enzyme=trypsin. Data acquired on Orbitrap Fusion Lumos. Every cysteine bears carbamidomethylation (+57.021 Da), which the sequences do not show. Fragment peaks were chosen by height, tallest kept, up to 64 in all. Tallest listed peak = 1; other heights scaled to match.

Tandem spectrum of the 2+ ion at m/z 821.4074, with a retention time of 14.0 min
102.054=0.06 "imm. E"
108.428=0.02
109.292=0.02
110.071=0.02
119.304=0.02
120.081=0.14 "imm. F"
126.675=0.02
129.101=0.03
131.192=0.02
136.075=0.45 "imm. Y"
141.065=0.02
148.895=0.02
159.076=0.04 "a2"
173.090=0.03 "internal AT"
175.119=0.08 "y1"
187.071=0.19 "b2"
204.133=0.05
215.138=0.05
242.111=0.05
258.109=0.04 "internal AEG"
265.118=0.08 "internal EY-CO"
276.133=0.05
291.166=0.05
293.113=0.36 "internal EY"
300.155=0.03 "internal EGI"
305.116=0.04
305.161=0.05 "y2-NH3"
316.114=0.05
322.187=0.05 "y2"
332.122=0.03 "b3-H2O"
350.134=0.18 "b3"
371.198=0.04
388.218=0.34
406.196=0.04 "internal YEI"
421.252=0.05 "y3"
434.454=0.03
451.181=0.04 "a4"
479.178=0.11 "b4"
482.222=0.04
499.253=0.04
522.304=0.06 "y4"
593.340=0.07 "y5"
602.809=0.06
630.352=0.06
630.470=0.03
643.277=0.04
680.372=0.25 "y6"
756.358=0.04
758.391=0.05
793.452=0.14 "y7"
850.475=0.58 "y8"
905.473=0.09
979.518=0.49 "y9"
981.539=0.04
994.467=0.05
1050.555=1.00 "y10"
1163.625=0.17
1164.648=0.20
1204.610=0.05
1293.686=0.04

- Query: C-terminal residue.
  R, that is, arginine.

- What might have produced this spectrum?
  GEYEIAEGISATVFR
Match confidence: 99%

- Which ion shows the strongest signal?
  m/z 1050.555 is y10: the last 10 residues (AEGISATVFR), charge 1+.

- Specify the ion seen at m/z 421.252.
  m/z 421.252 is labelled y3, which refers to the last 3 residues (VFR), charge 1+.

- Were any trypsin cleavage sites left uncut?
  Missed sites: 0.

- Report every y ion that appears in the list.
  y1, y2, y3, y4, y5, y6, y7, y8, y9 and y10.